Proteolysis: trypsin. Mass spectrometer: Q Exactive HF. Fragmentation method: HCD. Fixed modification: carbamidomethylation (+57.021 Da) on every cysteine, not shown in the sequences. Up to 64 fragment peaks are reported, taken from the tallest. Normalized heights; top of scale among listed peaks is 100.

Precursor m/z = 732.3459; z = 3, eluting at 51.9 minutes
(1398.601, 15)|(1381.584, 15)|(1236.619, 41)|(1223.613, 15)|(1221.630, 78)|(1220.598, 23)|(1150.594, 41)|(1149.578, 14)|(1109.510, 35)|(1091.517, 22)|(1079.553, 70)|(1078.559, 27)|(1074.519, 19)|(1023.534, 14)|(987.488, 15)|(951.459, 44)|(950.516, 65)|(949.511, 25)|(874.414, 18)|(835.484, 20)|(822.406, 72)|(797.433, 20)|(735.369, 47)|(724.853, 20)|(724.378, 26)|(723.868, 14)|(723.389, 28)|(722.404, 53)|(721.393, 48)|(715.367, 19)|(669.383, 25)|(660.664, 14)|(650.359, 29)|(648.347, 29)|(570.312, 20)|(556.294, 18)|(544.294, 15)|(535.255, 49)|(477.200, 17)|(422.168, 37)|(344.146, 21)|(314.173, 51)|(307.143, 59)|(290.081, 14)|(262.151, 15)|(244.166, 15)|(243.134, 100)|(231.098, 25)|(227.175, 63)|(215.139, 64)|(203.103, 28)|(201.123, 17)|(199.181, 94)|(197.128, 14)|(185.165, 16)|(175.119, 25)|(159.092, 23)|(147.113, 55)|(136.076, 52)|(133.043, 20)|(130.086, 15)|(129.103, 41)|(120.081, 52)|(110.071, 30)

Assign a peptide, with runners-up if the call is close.
ILLDDVQCEGTESSLLDCK (0.99)

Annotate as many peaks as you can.
147.113 (y1); 307.143 (y2); 422.168 (y3); 535.255 (y4); 648.347 (y5); 735.369 (y6); 822.406 (y7); 951.459 (y8); 1109.510 (y10); 1398.601 (y12); 227.175 (b2); 570.312 (b5); 669.383 (b6); 797.433 (b7); 129.103 (y1-H2O); 130.086 (y1-NH3); 1091.517 (y10-H2O); 1381.584 (y12-NH3); 199.181 (a2); 344.146 (LDD internal); 133.043 (immonium C(cam))
Apparently also in the isolation window: LEAAEDIAFQLSR (2+), giving 175.119 (y1); 243.134 (b2); 262.151 (y2); 314.173 (b3); 650.359 (y5); 949.511 (y8); 1078.559 (y9)